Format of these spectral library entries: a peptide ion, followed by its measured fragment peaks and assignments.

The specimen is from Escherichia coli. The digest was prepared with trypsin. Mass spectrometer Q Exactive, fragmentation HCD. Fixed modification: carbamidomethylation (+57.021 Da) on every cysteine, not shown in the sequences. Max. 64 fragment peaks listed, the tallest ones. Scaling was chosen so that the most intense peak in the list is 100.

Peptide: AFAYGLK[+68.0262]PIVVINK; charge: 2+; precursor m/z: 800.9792
- 101.072	5
- 110.072	10
- 120.081	39 = F immonium
- 129.102	19 = y1-18
- 130.086	7 = y1-17
- 136.076	49 = Y immonium
- 143.118	14 = internal-GL-28
- 147.113	10 = y1
- 152.107	100
- 169.134	10
- 171.113	32 = internal-GL
- 175.120	5
- 183.149	6 = internal-PI-28
- 191.118	40 = a2
- 207.112	9
- 211.145	8 = internal-PI
- 219.113	68 = b2
- 221.092	7 = internal-YG
- 226.119	5
- 228.134	5 = internal-IN
- 239.176	4
- 249.160	7
- 261.156	27 = y2
- 262.140	5
- 276.135	4
- 284.197	10
- 290.150	43 = b3
- 292.130	12 = internal-AYG
- 310.212	27 = internal-LK[+68.0262]
- 334.176	6 = internal-YGL
- 347.172	4
- 351.166	9
- 351.204	4
- 363.165	4
- 367.235	17 = internal-GLK[+68.0262]
- 374.240	15 = y3
- 392.182	4
- 405.214	4 = internal-AYGL
- 407.267	5 = internal-LK[+68.0262]P
- 409.281	27 = internal-PIVV
- 458.264	9
- 460.262	5
- 473.309	18 = y4
- 489.821	6 = y8^2+
- 506.334	5 = internal-K[+68.0262]PIV
- 522.366	12 = internal-PIVVI
- 530.297	7 = internal-YGLK[+68.0262]
- 572.380	11 = y5
- 589.302	6
- 601.330	4
- 605.404	5
- 676.439	5
- 757.511	4
- 775.504	4
- 782.515	67 = y7
- 952.503	5
- 978.635	18 = y8
- 981.477	6
- 1091.709	4
- 1148.743	16 = y10
- 1151.581	5
- 1152.588	10
- 1153.577	5
- 1315.648	7
Confidence: near certain, 99%

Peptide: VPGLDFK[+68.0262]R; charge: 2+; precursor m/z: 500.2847
- 104.053	2
- 110.072	6
- 112.087	2 = R-17 immonium
- 120.081	14 = F immonium
- 127.087	9 = internal-PG-28
- 129.103	8
- 130.086	3
- 136.076	1
- 143.118	3
- 147.113	6
- 152.107	50
- 155.082	44 = internal-PG
- 157.134	2
- 158.092	2 = y1-17
- 160.063	2
- 160.483	1
- 166.857	1
- 169.134	18 = a2
- 172.116	3
- 173.129	2
- 175.119	24 = y1
- 183.150	2
- 185.165	5
- 197.129	7 = b2
- 199.181	9
- 211.145	1
- 217.137	7
- 219.150	6
- 227.175	8
- 240.172	3
- 246.182	3
- 254.150	2 = b3
- 268.167	10 = internal-PGL
- 288.204	2
- 339.240	2
- 341.194	2
- 344.197	2 = internal-FK[+68.0262]
- 354.164	1
- 354.212	2 = y2-17
- 371.240	3 = y2
- 374.244	2
- 375.231	2
- 383.193	13 = internal-PGLD
- 428.290	3
- 441.749	2 = y7-18^2+
- 450.751	91 = y7^2+
- 518.309	30 = y3
- 522.295	7
- 529.306	15
- 616.309	2 = y4-17
- 628.381	10
- 633.337	28 = y4
- 707.419	2
- 718.417	2
- 746.419	19 = y5
- 775.445	19
- 785.431	5 = y6-18
- 786.423	5 = y6-17
- 803.442	100 = y6
- 803.594	3
- 888.528	3
- 900.493	24 = y7
- 901.694	2
- 933.913	2
Confidence: near certain, 99%

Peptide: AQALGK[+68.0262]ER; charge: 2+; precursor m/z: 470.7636
- 101.071	2 = Q immonium
- 110.072	15
- 112.087	1 = R-17 immonium
- 129.102	18
- 130.086	5
- 136.076	8
- 147.113	8
- 152.094	2
- 152.107	100
- 152.120	3
- 155.081	6
- 155.093	1
- 157.133	14 = internal-AL-28
- 166.050	13
- 166.061	2
- 169.134	16
- 172.108	5 = a2
- 175.119	20 = y1
- 181.073	1
- 182.074	1
- 182.091	1 = b2-18
- 183.077	33 = b2-17
- 185.128	6 = internal-AL
- 200.103	59 = b2
- 202.155	1
- 223.157	2
- 234.124	1
- 240.171	3
- 245.076	3
- 251.150	7
- 253.093	2
- 254.112	2 = b3-17
- 254.150	3 = internal-GK[+68.0262]
- 268.165	2
- 271.140	24 = b3
- 272.171	2
- 286.147	2
- 286.176	46
- 287.135	2 = y2-17
- 304.161	6 = y2
- 310.211	1
- 338.206	1
- 366.176	2
- 381.250	6
- 383.196	2 = internal-GK[+68.0262]E
- 402.671	2
- 426.239	8 = y7-18^2+
- 453.738	1
- 511.736	2
- 540.275	2 = y4-17
- 557.305	52 = y4
- 589.317	2
- 628.343	2
- 656.366	2
- 670.389	38 = y5
- 690.338	2
- 723.424	2
- 724.398	3 = y6-17
- 741.291	3
- 741.425	100 = y6
- 743.424	5
- 852.460	11 = y7-17
- 919.938	1
- 938.153	1
Confidence: near certain, 99%

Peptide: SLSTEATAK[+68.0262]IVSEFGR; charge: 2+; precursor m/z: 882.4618
- 101.071	6
- 102.055	10 = E immonium
- 110.072	30
- 120.081	25 = F immonium
- 129.103	25
- 136.076	20
- 141.102	7
- 147.113	6
- 152.107	100
- 161.092	6 = internal-ST-28
- 167.118	5
- 169.097	12
- 169.134	16
- 171.077	20 = internal-ST-18
- 173.129	66 = a2
- 175.119	24 = y1
- 189.087	9 = internal-ST
- 197.129	6
- 200.103	8
- 201.088	6 = internal-EA
- 201.124	52 = b2
- 212.103	7
- 213.087	6 = internal-TE-18
- 231.097	9 = internal-TE
- 232.141	28 = y2
- 266.150	6
- 268.166	9 = internal-AK[+68.0262]
- 270.145	15 = b3-18
- 282.109	6
- 282.217	21 = internal-K[+68.0262]I-28
- 284.124	7 = internal-TEA-18
- 288.155	11 = b3
- 300.120	20 = internal-STE-18
- 302.136	8 = internal-TEA
- 310.213	11 = internal-K[+68.0262]I
- 312.156	8
- 318.128	8 = internal-STE
- 337.187	6
- 353.182	11
- 369.213	8 = internal-TAK[+68.0262]
- 371.156	6
- 371.197	14 = b4-18
- 379.208	34 = y3
- 389.165	8 = internal-STEA
- 423.297	6
- 482.226	13
- 500.235	10 = b5-18
- 508.252	17 = y4
- 553.259	7
- 595.284	62 = y5
- 630.285	7
- 654.310	7
- 694.352	65 = y6
- 701.322	12
- 725.344	6
- 807.436	54 = y7
- 1003.558	52 = y8
- 1074.595	50 = y9
- 1175.643	56 = y10
- 1229.661	6 = y11-17
- 1246.680	51 = y11
- 1375.725	19 = y12
- 1476.781	8 = y13
- 1563.809	11 = y14
Confidence: near certain, 99%

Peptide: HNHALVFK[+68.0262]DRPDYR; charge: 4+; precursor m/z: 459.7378
- 102.056	3
- 110.071	31 = H immonium
- 112.087	3 = R-17 immonium
- 120.081	28 = F immonium
- 129.102	8
- 136.076	10 = Y immonium
- 140.143	5
- 143.118	2
- 147.113	3
- 152.107	79
- 157.134	6 = internal-AL-28
- 158.093	2 = y1-17
- 169.133	5
- 173.128	3
- 175.119	16 = y1
- 181.090	19
- 185.129	3 = internal-AL
- 185.165	10 = internal-LV-28
- 195.088	21 = b3^2+
- 206.093	5
- 213.159	4 = internal-LV
- 216.608	5
- 219.149	4
- 230.606	23 = b4^2+
- 252.110	19 = b2
- 254.150	5
- 266.161	3
- 273.151	12
- 284.171	9
- 287.148	6 = b5^2+
- 310.140	7
- 321.156	2 = y2-17
- 331.988	4
- 338.182	100 = y2
- 344.197	3 = internal-FK[+68.0262]
- 351.142	18
- 353.684	12 = y5^2+
- 369.184	6
- 371.157	39 = b3-18
- 389.168	23 = b3
- 392.221	5
- 427.911	5
- 443.180	3 = b4-17
- 450.252	2
- 480.209	5
- 509.262	5 = y7^2+
- 512.282	12
- 550.264	7 = y4
- 573.290	7 = b5
- 574.284	5 = y8-17^2+
- 582.794	22 = y8^2+
- 632.327	23 = y9^2+
- 670.381	5
- 680.334	7
- 682.384	8
- 688.870	4 = y10^2+
- 689.369	7
- 706.364	5 = y5
- 724.891	2
- 783.427	6
- 804.363	5 = y6-17
- 827.403	23
- 926.473	19
- 1039.551	7
Confidence: near certain, 99%

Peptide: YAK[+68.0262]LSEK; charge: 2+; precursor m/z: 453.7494
- 110.071	1
- 119.050	6
- 129.102	9 = y1-18
- 130.087	5 = y1-17
- 136.076	100 = Y immonium
- 136.085	2
- 147.044	5
- 147.113	12 = y1
- 152.107	34
- 162.091	1
- 169.134	5
- 207.113	29 = a2
- 235.108	7 = b2
- 240.135	1
- 258.146	5 = y2-18
- 268.166	10 = internal-AK[+68.0262]
- 276.155	4 = y2
- 282.218	6 = internal-K[+68.0262]L-28
- 310.213	4 = internal-K[+68.0262]L
- 345.175	3 = y3-18
- 363.187	18 = y3
- 381.249	3 = internal-AK[+68.0262]L
- 397.245	5 = internal-K[+68.0262]LS
- 431.228	9 = b3
- 458.259	1 = y4-18
- 476.272	16 = y4
- 672.286	1
- 672.393	23 = y5
- 743.304	1
- 743.430	30 = y6
Confidence: near certain, 99%